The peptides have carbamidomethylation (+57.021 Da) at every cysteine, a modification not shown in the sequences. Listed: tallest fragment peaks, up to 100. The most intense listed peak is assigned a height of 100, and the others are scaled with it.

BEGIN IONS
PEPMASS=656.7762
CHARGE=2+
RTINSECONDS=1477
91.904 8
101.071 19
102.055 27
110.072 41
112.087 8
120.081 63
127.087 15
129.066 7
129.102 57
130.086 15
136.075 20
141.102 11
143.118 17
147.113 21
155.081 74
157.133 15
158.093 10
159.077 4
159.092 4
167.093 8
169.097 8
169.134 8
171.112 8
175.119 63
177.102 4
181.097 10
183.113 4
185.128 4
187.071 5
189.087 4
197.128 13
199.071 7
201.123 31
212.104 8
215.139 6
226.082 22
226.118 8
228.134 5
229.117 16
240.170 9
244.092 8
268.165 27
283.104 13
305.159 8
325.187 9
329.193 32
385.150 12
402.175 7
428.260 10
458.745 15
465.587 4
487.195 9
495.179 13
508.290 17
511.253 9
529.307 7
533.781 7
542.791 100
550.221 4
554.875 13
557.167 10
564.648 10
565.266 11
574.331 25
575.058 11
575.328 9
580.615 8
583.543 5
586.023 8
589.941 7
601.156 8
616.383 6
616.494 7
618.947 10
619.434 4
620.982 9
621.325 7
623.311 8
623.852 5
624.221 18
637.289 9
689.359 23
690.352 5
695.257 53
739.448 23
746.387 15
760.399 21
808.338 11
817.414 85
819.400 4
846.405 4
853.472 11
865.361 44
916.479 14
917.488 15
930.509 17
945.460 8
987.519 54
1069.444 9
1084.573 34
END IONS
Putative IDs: {"ENGFGLAECCR": "99%"}
Calculated mass: 1311.5336 Da
Matched intensity: 22%
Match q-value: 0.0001
Species: Homo sapiens
Precursor neutral mass: 1311.538 Da
Order not shown by the fragments: E1-N2, G3-F4
Annotation: y1 at 175.12; y3 at 495.18; y4 at 624.22; y5 at 695.26; y6 at 808.34; y7 at 865.36; y9 at 1069.44; b2 at 244.09; y1-NH3 at 158.09; b2-H2O at 226.08; b3-H2O at 283.10; b5-H2O at 487.20; a1 at 102.06; immonium R-NH3 at 112.09; immonium F at 120.08

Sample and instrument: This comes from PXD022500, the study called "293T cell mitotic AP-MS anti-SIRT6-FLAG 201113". organism=Homo sapiens. The study asks how SIRT6 and the anaphase-promoting complex (APC/C) regulate each other during mitosis. HEK293T cells stably expressing FLAG-tagged SIRT6 or an empty vector were arrested in mitosis with paclitaxel, and anti-FLAG immunoprecipitates were analysed by affinity purification mass spectrometry to find SIRT6 interaction partners. Sample details: strain: HEK293T; material: cells; treatment: paclitaxel (mitotic arrest); time: mitosis; medium: DMEM with 10% fetal bovine serum; extract: anti-FLAG immunoprecipitation, in-gel digest. Protease used: trypsin. Peptides were fragmented with HCD and the spectra were recorded on Q Exactive HF.